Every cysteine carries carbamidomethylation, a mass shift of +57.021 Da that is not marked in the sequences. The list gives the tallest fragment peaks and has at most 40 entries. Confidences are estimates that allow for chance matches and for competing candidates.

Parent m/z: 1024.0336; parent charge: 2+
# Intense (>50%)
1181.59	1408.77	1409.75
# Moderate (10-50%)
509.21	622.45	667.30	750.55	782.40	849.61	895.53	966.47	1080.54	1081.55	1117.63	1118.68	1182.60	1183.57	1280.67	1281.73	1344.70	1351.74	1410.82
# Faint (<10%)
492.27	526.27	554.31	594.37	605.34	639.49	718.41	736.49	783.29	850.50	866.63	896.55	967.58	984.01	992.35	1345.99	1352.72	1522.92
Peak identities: 554.31 y4, 667.30 y5 +L, 782.40 y6 +D, 895.53 y7 +L, 966.47 y8 +A, 1080.54 y9 +N, 1181.59 y10 +T, 1280.67 y11 +V, 1351.74 y12 +A, 1408.77 y13 +G, 526.27 b5, 639.49 b6 +I, 866.63 b9 +GAV, 509.21 b5-17, 622.45 b6-17, 750.55 b8-17, 849.61 b9-17, 783.29 y6 iso1, 850.50 b9-17 iso1, 896.55 y7 iso1, 1182.60 y10 iso1, 1281.73 y11 iso1, 1352.72 y12 iso1, 1409.75 y13 iso1
Putative peptide: IALNNIGAVTNALDLMM(ox)EK [0.50]; alternatively IALNNIGAVTNALDLM(ox)MEK [0.45]
The peaks do not settle the modification site.
Source protein: Pyruvate dehydrogenase (Lipoamide) e1-beta chain (pdhB, Q601D8)
Location: 7-25
Protein's organism: Mesomycoplasma hyopneumoniae
Observed mass: 2046.053 Da

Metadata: Species listed for the study: Mesomycoplasma hyopneumoniae 232 and Mycoplasma feriruminatoris. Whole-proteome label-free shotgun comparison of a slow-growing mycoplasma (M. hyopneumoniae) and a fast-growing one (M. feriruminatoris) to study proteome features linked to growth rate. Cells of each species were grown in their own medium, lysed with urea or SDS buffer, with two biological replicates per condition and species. Washed cell pellets lysed in urea or SDS (FASP) buffer, reduced, alkylated, digested with Lys-C then trypsin, C18 desalted; nanoLC C18 120 min gradient on LTQ-Orbitrap Velos Pro, positive DDA top-20 CID. Experimental condition: strain: 232; material: cells; medium: Hayflick medium without glucose with 0.5% sodium pyruvate; time: 48 h growth. The protein sample was treated with trypsin for digestion. Spectra from LTQ Orbitrap Velos, fragmentation method CID. Fragment masses are of low resolution, good to about 0.5 m/z.